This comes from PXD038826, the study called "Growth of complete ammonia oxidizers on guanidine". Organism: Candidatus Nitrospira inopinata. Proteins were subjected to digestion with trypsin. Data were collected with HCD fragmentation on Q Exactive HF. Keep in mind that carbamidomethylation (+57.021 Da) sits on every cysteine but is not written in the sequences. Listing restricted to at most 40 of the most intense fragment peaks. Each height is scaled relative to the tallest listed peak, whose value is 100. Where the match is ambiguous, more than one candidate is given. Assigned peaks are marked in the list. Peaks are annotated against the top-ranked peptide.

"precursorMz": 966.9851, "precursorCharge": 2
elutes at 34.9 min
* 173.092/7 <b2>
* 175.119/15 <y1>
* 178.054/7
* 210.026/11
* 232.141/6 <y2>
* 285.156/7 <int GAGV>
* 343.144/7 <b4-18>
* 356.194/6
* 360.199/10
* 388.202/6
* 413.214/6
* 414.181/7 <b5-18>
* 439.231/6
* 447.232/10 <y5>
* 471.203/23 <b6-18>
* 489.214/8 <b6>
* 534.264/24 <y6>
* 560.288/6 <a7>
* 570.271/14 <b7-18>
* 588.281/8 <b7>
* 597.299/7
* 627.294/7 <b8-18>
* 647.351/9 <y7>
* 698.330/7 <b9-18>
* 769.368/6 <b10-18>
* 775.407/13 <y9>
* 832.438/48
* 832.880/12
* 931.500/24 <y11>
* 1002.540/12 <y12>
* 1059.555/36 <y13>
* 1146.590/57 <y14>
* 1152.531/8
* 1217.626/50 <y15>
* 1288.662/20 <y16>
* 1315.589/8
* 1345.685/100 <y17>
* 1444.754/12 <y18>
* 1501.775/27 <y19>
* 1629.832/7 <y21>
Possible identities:
1. TAMGAGVGAASGAVGGAISGSAGR [99%]
Modified residues: none
Elemental formula: C77H133N27O29S
Calculated mass: 1931.9483 Da
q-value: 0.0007
Protein match: Glycine-zipper-containing OmpA-like membrane domain-containing protein (NITINOP_0180, A0A0S4KS44)
Precursor neutral mass: 1931.956 Da
Residues the ladder does not order: T1-A2, G4-A5, V14-G15, G16-A17, G20-A22